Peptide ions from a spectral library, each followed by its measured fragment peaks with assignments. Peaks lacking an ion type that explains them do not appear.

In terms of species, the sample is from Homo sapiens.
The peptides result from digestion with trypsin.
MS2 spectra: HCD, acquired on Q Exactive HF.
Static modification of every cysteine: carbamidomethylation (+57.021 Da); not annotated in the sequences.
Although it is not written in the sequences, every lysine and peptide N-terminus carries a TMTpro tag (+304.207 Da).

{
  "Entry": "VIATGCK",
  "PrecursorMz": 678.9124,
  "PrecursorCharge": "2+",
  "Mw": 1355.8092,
  "mz": [305.215,376.288,404.283,451.320,517.366,588.408,611.351,668.373,669.909,670.404,689.452,769.422,840.459,878.512,906.506,953.544],
  "I": [63,12,25,100,9,5,6,6,5,10,4,8,9,10,40,9],
  "ann": ["whole tag","a1","b1","y1","b2","b3","y2","y3","precursor-H2O(2+)","precursor-NH3(2+)","b4","y4","y5","a6","b6","y6"]
}
Posterior probability: 98%

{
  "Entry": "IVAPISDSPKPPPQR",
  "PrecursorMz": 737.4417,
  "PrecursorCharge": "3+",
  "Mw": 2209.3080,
  "mz": [175.119,305.215,390.304,400.231,418.299,480.256,497.283,517.368,530.363,562.350,577.310,588.406,594.336,605.866,617.395,706.895,798.542,809.000,811.964,812.466,847.482,897.020,897.521,1000.602,1087.636,1123.694,1210.727,1325.753,1412.783,1622.921,1693.960,1793.033],
  "I": [19,46,38,9,100,7,15,54,6,16,19,78,90,78,11,6,10,25,24,27,17,13,16,28,6,16,22,5,12,30,11,7],
  "ann": ["y1","whole tag","a1","y3","b1","y4-NH3","y4","b2","PK internal","y7(2+)","y5-NH3","b3","y5","y8(2+)","SPK internal","y10(2+)","b5","b10(2+)","y12(2+)","y12(2+) isotope","y13(2+)","y14(2+)","y14(2+) isotope","b7","b8","y7","y8","y9","y10","y12","y13","y14"]
}
Posterior probability: 99%